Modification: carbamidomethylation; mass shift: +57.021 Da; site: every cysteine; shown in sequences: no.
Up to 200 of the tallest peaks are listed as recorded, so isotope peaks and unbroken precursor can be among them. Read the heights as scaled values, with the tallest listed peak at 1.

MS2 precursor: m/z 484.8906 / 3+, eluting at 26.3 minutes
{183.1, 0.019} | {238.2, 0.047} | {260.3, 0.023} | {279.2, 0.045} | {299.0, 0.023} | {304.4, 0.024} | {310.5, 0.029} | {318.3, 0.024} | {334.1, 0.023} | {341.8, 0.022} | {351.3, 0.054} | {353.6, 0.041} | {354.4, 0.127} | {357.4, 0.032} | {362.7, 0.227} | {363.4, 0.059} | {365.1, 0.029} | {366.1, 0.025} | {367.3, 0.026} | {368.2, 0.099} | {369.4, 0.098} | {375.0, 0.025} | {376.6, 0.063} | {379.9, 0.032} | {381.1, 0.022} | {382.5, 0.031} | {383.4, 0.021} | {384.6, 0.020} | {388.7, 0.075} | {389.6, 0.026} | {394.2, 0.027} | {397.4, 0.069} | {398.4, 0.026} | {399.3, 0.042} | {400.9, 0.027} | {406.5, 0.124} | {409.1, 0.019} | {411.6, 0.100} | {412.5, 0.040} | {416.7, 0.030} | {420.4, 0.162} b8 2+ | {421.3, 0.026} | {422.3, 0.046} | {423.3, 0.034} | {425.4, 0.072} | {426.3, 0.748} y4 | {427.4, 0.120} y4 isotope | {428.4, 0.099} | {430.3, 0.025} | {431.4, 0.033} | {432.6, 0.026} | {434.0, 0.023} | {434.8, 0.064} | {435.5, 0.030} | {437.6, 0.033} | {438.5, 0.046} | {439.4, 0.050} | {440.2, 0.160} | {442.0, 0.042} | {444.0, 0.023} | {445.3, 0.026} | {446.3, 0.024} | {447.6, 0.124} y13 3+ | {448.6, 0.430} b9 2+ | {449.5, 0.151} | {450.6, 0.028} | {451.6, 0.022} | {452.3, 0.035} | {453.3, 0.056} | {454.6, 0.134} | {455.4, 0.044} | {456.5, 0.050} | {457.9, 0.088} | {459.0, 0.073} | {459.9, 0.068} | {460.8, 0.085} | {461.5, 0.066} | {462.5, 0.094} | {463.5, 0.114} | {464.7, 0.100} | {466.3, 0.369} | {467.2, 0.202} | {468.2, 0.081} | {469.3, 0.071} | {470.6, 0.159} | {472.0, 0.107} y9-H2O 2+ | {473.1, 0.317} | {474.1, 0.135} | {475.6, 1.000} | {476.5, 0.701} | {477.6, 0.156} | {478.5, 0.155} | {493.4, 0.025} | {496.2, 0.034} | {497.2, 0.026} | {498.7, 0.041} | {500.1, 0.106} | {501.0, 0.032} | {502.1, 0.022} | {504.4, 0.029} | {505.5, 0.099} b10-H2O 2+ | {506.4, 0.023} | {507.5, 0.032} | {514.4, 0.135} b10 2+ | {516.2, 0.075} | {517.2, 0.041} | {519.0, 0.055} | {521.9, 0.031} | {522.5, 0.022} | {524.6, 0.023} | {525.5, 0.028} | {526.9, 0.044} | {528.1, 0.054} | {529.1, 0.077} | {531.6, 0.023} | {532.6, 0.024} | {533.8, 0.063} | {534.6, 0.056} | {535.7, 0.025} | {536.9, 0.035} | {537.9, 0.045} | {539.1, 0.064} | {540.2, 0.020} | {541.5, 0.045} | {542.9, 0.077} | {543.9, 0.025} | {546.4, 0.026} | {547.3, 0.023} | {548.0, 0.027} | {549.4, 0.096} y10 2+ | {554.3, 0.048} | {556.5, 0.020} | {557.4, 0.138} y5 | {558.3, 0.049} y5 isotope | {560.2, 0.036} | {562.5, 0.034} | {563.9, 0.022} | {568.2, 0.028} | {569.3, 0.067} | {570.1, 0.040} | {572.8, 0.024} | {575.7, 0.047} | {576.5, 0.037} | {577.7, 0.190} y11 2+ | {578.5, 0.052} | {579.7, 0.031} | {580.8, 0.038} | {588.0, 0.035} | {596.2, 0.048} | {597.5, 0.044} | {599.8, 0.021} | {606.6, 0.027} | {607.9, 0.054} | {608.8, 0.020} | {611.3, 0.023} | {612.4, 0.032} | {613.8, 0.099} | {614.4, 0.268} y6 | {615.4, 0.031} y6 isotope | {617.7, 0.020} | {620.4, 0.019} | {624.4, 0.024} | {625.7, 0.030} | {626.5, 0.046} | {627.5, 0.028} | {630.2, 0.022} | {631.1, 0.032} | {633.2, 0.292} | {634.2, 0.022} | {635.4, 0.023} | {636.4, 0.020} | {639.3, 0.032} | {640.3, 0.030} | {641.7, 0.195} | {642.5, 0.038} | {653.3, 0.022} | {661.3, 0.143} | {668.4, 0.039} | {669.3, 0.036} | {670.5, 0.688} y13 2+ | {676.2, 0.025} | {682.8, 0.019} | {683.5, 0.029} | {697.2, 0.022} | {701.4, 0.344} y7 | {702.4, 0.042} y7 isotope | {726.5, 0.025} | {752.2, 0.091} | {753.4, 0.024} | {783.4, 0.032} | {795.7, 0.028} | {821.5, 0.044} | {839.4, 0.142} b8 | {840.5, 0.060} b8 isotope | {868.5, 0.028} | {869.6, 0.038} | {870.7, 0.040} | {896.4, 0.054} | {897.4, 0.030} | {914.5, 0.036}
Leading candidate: IGQGHCVSGMGMGR[+6.0201]
P(correct): 99%
Mods: a heavy SILAC label on R14; Formula: C50[13C]6H95N21O18S3; Calculated monoisotopic mass: 1451.6527 Da; Share of listed intensity explained: 26%; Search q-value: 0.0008; Organism: Mus musculus

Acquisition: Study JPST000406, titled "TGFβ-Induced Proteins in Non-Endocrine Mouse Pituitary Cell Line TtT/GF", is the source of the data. organism=Mus musculus. Experimental condition: strain: TtT/GF; material: cultured cells; silac mix: vehicle (light) and TGFβ (heavy); fraction: fraction 24. Proteolysis: trypsin. Source instrument: LTQ Orbitrap. Fragment tolerance: 0.5 m/z.